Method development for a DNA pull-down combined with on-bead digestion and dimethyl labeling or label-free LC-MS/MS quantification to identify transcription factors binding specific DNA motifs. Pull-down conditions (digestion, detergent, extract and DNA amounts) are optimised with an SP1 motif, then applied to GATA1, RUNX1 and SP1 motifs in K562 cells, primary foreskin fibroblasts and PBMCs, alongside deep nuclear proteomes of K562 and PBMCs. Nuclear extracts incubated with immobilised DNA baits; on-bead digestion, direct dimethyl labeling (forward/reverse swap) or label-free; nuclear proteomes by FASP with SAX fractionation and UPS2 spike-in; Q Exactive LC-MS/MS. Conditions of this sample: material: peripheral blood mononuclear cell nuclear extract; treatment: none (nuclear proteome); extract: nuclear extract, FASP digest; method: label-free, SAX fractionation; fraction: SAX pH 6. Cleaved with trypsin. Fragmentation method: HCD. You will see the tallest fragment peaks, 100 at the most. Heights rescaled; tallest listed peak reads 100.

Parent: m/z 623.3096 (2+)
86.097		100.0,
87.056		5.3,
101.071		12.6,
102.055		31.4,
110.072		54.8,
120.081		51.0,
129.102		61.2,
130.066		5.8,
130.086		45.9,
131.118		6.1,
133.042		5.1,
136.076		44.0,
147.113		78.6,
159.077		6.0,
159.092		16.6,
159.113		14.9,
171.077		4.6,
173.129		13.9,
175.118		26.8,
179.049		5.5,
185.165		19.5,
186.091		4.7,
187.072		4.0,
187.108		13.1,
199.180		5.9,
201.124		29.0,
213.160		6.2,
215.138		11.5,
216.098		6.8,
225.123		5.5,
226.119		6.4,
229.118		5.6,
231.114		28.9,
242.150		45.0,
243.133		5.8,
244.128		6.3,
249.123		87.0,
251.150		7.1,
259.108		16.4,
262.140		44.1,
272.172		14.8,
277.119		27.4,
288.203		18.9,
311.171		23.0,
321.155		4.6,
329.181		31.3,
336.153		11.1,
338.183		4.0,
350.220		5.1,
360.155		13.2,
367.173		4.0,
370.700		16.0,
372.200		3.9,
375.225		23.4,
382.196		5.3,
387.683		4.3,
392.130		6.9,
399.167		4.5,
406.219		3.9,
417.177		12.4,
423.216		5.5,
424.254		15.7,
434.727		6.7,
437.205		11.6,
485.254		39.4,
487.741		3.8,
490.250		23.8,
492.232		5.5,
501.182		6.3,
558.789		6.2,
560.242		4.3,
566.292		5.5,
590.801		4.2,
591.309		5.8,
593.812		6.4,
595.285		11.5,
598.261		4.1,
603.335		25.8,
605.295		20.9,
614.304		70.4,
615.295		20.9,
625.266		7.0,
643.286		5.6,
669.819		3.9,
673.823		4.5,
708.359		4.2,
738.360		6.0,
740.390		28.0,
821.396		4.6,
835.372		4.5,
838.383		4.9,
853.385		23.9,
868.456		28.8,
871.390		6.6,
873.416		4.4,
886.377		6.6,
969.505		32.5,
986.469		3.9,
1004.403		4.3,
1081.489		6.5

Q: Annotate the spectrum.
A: 147.113 y1 +K, 262.140 y2 +D, 375.225 y3 +I, 490.250 y4 +D, 603.335 y5 +I, 740.390 y6 +H, 370.700 y6²⁺, 406.219 y7²⁺ +A, 868.456 y8 +G, 434.727 y8²⁺, 969.505 y9 +T, 485.254 y9²⁺, 558.789 y10²⁺ +F, 277.119 b2 +EF, 643.286 b6, 871.390 b8 +ID, 129.102 y1-H2O, 130.086 y1-NH3, 244.128 y2-H2O, 259.108 b2-H2O, 360.155 b3-H2O, 417.177 b4-H2O, 625.266 b6-H2O, 738.360 b7-H2O, 853.385 b8-H2O, 1081.489 b10-H2O, 102.055 a1, 249.123 a2, 614.304 p-H2O²⁺, 159.077 int TG, 201.124 int ID-CO, 229.118 int ID, 251.150 int HI, 367.173 int TGAH, 86.097 imm. L/I, 110.072 imm. H, 120.081 imm. F

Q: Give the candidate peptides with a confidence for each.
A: EFTGAHIDIDK [high]

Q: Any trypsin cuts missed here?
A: It has none.